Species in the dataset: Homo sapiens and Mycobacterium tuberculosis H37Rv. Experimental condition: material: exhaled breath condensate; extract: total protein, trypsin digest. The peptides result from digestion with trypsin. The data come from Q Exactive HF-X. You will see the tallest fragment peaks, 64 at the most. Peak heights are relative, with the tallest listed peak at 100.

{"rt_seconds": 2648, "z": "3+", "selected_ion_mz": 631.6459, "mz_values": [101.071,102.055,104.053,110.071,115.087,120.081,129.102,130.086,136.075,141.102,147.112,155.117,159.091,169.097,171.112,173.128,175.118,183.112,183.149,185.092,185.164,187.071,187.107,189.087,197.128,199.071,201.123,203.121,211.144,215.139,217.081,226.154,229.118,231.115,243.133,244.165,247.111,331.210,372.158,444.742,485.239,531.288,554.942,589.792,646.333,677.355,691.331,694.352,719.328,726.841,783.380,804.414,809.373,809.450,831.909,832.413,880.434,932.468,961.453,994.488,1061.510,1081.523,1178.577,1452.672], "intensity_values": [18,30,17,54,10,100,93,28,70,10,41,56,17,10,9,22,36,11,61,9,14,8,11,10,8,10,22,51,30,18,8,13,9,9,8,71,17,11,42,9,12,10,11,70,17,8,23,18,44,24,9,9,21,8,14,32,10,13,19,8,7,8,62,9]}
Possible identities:
- VMPIC(cam)LPSK(cm)DYAEVGR, probability 70%
- other, probability 30%
Ion assignments: Imm-E (102.055), Imm-M (104.053), Imm-Y (136.075), y1 (175.118), a2 (203.121), b2 (231.115), y3 (331.210), y5 (531.288), y14^3+ (554.942), y6 (694.352), y12^2+ (726.841), y13^2+ (783.380), y7 (809.373), y14^2+ (831.909), b8-H2O (880.434), y12 (1452.672)